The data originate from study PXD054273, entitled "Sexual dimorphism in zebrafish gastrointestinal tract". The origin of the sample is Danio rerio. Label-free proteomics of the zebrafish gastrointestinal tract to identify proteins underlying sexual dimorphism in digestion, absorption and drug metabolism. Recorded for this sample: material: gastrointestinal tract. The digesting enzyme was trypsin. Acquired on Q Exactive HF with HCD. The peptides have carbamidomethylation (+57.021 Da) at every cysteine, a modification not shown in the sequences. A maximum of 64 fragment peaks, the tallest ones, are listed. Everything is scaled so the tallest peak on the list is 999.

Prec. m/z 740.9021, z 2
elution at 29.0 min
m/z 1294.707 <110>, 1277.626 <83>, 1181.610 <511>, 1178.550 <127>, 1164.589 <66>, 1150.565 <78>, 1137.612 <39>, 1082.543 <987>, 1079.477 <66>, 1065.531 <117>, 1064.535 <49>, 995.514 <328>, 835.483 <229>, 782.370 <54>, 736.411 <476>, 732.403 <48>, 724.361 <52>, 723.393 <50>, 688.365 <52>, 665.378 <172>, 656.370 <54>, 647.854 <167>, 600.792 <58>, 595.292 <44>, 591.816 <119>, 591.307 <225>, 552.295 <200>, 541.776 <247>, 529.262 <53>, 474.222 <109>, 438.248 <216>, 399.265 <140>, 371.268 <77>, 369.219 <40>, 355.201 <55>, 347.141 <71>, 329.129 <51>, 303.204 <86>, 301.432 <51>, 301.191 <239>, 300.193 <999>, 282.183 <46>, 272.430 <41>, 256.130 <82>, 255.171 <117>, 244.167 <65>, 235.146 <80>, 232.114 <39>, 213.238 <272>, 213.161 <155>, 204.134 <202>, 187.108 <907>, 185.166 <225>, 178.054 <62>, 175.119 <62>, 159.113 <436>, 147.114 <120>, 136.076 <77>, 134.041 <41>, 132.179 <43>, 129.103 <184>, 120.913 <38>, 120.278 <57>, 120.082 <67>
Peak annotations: 129.103 y1-H2O; 147.114 y1; 159.113 a2; 185.166 int(VI-CO); 187.108 b2; 213.161 int(VI); 244.167 y2; 282.183 b3-H2O; 300.193 b3; 301.191 y3; 329.129 int(VSC-H2O); 347.141 int(VSC); 371.268 a4; 399.265 b4; 438.248 y4; 541.776 y10 2+; 552.295 y5; 591.307 y11 2+; 647.854 y12 2+; 665.378 y6; 732.403 parent-NH3 2+; 736.411 y7; 835.483 y8; 995.514 y9; 1064.535 y10-H2O; 1065.531 y10-NH3; 1082.543 y10; 1164.589 y11-NH3; 1181.610 y11; 1294.707 y12
First choice: SVIVSCVALNHGPK (99%)
Calculated monoisotopic mass: 1479.7868 Da
Precursor error: +1.9 ppm
Explained intensity: 76%
Backbone bonds with an ion: 12 of 13
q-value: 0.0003
Neutral mass: 1479.790 Da
Residues the ladder does not order: S1-V2